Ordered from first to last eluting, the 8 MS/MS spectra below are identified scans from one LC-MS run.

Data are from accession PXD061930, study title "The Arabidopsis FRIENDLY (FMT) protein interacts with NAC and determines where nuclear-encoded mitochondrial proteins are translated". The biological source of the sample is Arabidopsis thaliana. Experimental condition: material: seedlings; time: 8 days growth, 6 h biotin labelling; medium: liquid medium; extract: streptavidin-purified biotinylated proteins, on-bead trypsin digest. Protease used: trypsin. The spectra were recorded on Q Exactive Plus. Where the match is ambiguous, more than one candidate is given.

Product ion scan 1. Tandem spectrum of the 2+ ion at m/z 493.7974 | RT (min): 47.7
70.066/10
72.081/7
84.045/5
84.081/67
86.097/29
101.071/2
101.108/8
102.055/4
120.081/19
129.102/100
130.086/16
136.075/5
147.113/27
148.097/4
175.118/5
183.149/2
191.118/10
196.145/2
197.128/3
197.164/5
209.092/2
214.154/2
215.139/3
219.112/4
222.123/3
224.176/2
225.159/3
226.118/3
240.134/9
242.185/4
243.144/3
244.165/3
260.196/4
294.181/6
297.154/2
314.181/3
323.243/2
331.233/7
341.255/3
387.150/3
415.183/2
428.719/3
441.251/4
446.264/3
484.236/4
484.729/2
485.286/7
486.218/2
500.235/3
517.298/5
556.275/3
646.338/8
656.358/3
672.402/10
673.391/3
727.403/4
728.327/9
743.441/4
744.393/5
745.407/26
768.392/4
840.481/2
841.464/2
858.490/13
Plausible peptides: {"KLVEADALK": "99%"}
Formula: C44H79N11O14 | Calculated monoisotopic mass: 985.5808 Da
Identified fragments: {"72.081": "imm V", "84.045": "imm E-H2O", "84.081": "imm K-NH3", "86.097": "imm L/I", "101.108": "a_1", "102.055": "imm E", "129.102": "y_1-H2O", "130.086": "y_1-NH3", "147.113": "y_1", "224.176": "b_2-H2O", "225.159": "b_2-NH3", "242.185": "b_2", "260.196": "y_2", "323.243": "b_3-H2O", "331.233": "y_3", "341.255": "b_3", "387.150": "int EADA", "415.183": "int VEAD", "446.264": "y_4", "485.286": "prec-NH3^2", "517.298": "y_5", "646.338": "y_6", "656.358": "b_6", "727.403": "b_7", "745.407": "y_7", "840.481": "b_8", "841.464": "y_8-NH3", "858.490": "y_8"}

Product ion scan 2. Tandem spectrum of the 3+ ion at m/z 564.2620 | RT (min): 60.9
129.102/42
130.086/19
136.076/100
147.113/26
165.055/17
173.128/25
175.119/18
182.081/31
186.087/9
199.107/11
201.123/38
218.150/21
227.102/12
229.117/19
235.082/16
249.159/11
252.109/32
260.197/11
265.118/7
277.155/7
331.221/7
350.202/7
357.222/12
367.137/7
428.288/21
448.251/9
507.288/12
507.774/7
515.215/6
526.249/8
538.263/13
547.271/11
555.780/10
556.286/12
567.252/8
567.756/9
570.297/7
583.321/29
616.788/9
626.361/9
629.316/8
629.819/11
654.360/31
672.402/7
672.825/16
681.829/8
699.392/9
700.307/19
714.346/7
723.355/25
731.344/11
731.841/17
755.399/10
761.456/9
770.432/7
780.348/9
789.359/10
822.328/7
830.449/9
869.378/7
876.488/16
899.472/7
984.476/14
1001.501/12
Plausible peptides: {"SIRPEATNDKYSM[Oxidation]Y": "99%"}
Formula: C72H111N19O26S | Calculated monoisotopic mass: 1689.7668 Da
Identified fragments: {"136.076": "imm Y", "173.128": "a_2", "182.081": "y_1", "201.123": "b_2", "265.118": "y_2-CH4SO", "357.222": "b_3", "515.215": "y_4-CH4SO", "583.321": "b_5", "626.361": "a_6", "629.316": "b_11-H2O^2", "629.819": "b_11-NH3^2", "654.360": "b_6", "672.825": "b_12-H2O^2", "681.829": "b_12^2", "755.399": "b_7", "822.328": "y_6", "984.476": "b_9"}
Likely also present: NHDGYLPIAK, charge 2, m/z 564.30; its peaks: y_1 147.113, y_2 218.150, b_2 252.109, b_3 367.137, y_4 428.288, b_6 700.307, y_7 761.456

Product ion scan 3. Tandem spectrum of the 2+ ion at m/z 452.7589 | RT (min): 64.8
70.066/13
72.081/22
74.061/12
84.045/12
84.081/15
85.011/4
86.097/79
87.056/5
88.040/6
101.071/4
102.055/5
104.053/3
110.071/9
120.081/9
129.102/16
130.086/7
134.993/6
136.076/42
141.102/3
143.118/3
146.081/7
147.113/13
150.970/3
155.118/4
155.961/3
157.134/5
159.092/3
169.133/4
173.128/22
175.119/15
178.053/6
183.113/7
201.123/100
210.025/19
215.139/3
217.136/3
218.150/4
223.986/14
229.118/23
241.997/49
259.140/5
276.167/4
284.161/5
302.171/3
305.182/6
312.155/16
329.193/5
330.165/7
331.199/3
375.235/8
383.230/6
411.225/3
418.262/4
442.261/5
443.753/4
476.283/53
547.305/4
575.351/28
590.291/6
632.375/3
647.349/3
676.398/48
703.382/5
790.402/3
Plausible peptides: {"DLTVTVTR": "99%"}
Formula: C38H69N11O14 | Calculated monoisotopic mass: 903.5025 Da
Identified fragments: {"72.081": "imm V", "74.061": "imm T", "86.097": "imm L/I", "88.040": "a_1", "175.119": "y_1", "201.123": "a_2", "215.139": "int LT", "229.118": "b_2", "259.140": "y_2-NH3", "276.167": "y_2", "302.171": "a_3", "312.155": "b_3-H2O", "330.165": "b_3", "375.235": "y_3", "411.225": "b_4-H2O", "443.753": "prec-H2O^2", "476.283": "y_4", "575.351": "y_5", "676.398": "y_6"}

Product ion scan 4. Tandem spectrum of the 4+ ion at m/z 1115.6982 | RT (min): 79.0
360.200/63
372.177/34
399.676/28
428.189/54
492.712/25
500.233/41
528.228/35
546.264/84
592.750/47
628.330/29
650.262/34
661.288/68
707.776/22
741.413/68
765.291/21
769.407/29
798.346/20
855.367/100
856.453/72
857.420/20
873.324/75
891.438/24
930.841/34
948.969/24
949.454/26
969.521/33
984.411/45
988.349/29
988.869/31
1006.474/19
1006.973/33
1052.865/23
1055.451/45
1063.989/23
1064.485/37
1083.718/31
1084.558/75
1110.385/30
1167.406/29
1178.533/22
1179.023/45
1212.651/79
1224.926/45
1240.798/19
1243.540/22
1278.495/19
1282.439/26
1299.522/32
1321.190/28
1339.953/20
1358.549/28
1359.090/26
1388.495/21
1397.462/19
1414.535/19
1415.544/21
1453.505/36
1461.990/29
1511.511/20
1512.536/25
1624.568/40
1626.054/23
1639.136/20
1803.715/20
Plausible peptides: {"LEEQKIDLDKPEVEDDDDNDEDDSEDDDEAEGHDGEAGGR": "99%"}
Formula: C175H263N49O88 | Calculated monoisotopic mass: 4458.7611 Da
Identified fragments: {"360.200": "y_4", "372.177": "b_3", "399.676": "y_8^2", "428.189": "y_9^2", "492.712": "y_10^2", "500.233": "b_4", "528.228": "y_11^2", "546.264": "y_6", "592.750": "y_12^2", "628.330": "b_5", "650.262": "y_13^2", "661.288": "y_7", "707.776": "y_14^2", "741.413": "b_6", "765.291": "y_15^2", "769.407": "b_13^2", "798.346": "y_8", "855.367": "y_9", "856.453": "b_7", "873.324": "y_17^2", "891.438": "b_15^2", "930.841": "y_18^2", "948.969": "b_16^2", "969.521": "b_8", "984.411": "y_10", "988.349": "y_19^2", "1006.474": "b_17^2", "1006.973": "b_17^2 M+1", "1052.865": "y_20^2", "1055.451": "y_11", "1063.989": "b_18^2", "1064.485": "b_18^2 M+1", "1084.558": "b_9", "1110.385": "y_21^2", "1167.406": "y_22^2", "1178.533": "b_20^2", "1212.651": "b_10", "1224.926": "y_23^2", "1282.439": "y_24^2", "1299.522": "y_13", "1339.953": "y_25^2", "1397.462": "y_26^2", "1414.535": "y_14", "1415.544": "y_14 M+1", "1461.990": "y_27^2", "1511.511": "y_28^2", "1512.536": "y_15-NH3", "1624.568": "y_30^2"}

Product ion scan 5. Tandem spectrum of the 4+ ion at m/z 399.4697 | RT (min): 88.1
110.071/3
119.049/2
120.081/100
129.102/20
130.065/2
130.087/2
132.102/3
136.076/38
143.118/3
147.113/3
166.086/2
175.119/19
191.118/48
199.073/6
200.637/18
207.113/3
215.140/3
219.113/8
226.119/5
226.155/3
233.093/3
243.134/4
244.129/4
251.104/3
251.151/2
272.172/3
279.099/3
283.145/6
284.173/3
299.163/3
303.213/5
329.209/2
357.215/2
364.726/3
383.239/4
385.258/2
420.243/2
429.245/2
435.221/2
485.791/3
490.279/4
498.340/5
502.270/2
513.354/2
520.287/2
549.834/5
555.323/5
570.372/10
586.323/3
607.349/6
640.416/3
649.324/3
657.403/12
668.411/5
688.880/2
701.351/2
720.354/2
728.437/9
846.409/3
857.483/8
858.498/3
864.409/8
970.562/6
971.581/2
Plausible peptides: {"AFYDKLEASGIPKR": "99%"}
Formula: C73H115N19O21 | Calculated monoisotopic mass: 1593.8515 Da
Identified fragments: {"120.081": "imm F", "136.076": "imm Y", "175.119": "y_1", "191.118": "a_2", "200.637": "y_3^2", "215.140": "int LE-CO", "219.113": "b_2", "226.155": "int PK", "243.134": "int LE", "244.129": "int DK", "251.104": "int YD-CO", "279.099": "int YD", "303.213": "y_2", "329.209": "y_6^2", "357.215": "int DKL", "364.726": "y_7^2", "383.239": "y_3-NH3", "420.243": "y_8-H2O^2", "429.245": "y_8^2", "485.791": "y_9^2", "513.354": "y_4", "549.834": "y_10^2", "570.372": "y_5", "607.349": "y_11^2", "657.403": "y_6", "688.880": "y_12^2", "728.437": "y_7", "857.483": "y_8", "970.562": "y_9"}

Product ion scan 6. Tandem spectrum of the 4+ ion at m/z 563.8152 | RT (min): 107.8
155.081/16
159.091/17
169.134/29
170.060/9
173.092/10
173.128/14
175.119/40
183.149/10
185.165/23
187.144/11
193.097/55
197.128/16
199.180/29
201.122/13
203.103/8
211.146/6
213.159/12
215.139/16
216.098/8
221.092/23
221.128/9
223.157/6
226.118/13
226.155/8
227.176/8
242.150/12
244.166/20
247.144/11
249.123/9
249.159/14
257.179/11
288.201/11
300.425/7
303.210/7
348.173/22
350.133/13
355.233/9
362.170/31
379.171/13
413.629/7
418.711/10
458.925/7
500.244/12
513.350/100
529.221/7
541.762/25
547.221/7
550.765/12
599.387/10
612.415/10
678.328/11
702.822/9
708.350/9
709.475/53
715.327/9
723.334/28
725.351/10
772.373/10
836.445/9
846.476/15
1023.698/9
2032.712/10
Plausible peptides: {"DRQWHLYTVTDKPVPIKR": "99%"}
Formula: C103H162N30O27 | Calculated monoisotopic mass: 2251.2226 Da
Identified fragments: {"159.091": "imm W", "175.119": "y_1", "257.179": "y_4^2", "303.210": "y_2", "355.233": "y_6^2", "362.170": "b_5^2", "418.711": "b_6^2", "500.244": "b_7^2", "513.350": "y_4", "541.762": "b_8-H2O^2", "550.765": "b_8^2", "612.415": "y_5", "708.350": "b_11^2", "709.475": "y_6", "723.334": "b_5", "772.373": "b_12^2"}

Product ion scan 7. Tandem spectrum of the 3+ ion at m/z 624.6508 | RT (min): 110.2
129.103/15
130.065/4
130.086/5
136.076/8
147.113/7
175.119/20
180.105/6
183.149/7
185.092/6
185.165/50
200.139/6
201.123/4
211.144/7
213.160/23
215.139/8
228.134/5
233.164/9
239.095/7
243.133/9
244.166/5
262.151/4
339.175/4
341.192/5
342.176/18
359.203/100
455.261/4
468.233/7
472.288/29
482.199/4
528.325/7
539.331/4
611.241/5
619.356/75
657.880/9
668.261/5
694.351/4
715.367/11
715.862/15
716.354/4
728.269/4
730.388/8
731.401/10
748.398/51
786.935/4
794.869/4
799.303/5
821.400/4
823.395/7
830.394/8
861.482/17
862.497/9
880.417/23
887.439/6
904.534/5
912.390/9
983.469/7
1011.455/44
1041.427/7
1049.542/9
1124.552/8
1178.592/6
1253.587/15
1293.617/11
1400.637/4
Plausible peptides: {"VLATGHDEGMLEFIPSR": "99%"}
Formula: C82H130N22O26S | Calculated monoisotopic mass: 1870.9247 Da
Identified fragments: {"175.119": "y_1", "180.105": "y_3^2", "183.149": "int IP-CO", "185.092": "int PS", "185.165": "a_2", "211.144": "int IP", "213.160": "b_2", "215.139": "int LE-CO", "228.134": "y_4-NH3^2", "243.133": "int LE", "262.151": "y_2", "341.192": "y_3-H2O", "342.176": "y_3-NH3", "359.203": "y_3", "455.261": "y_4-NH3", "472.288": "y_4", "619.356": "y_5", "694.351": "b_7", "730.388": "y_6-H2O", "748.398": "y_6", "794.869": "y_14^2", "823.395": "b_8", "830.394": "y_15^2", "861.482": "y_7", "880.417": "b_9", "1011.455": "b_10", "1049.542": "y_9", "1178.592": "y_10", "1253.587": "b_12", "1293.617": "y_11"}

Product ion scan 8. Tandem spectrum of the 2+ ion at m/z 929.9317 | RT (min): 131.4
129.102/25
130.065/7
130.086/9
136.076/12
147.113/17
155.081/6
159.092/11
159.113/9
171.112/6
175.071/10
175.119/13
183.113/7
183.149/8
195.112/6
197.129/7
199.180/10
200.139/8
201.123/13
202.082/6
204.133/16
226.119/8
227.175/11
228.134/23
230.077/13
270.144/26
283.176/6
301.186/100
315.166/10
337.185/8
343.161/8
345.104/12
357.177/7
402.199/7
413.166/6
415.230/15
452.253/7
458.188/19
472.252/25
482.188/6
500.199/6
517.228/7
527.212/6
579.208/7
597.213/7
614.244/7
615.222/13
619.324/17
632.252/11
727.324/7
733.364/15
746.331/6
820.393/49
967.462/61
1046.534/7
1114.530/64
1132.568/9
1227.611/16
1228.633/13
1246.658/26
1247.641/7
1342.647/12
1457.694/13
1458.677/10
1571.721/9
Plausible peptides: {"SSLNDDLFFSNFGNPGK": "99%"}
Formula: C83H119N21O28 | Calculated monoisotopic mass: 1857.8533 Da
Identified fragments: {"129.102": "y_1-H2O", "130.086": "y_1-NH3", "147.113": "y_1", "155.081": "int PG", "175.071": "b_2", "183.113": "int SL-H2O", "200.139": "int LN-CO", "201.123": "int SL", "202.082": "int SN", "204.133": "y_2", "228.134": "int LN", "230.077": "int ND", "270.144": "b_3-H2O", "283.176": "y_3-H2O", "301.186": "y_3", "315.166": "int SLN", "343.161": "int LND", "345.104": "int NDD", "402.199": "b_4", "415.230": "y_4", "458.188": "int LNDD", "472.252": "y_5", "500.199": "b_5-NH3", "517.228": "b_5", "614.244": "b_6-H2O", "615.222": "b_6-NH3", "619.324": "y_6", "632.252": "b_6", "727.324": "b_7-H2O", "733.364": "y_7", "820.393": "y_8", "967.462": "y_9", "1114.530": "y_10", "1227.611": "y_11", "1342.647": "y_12", "1571.721": "y_14"}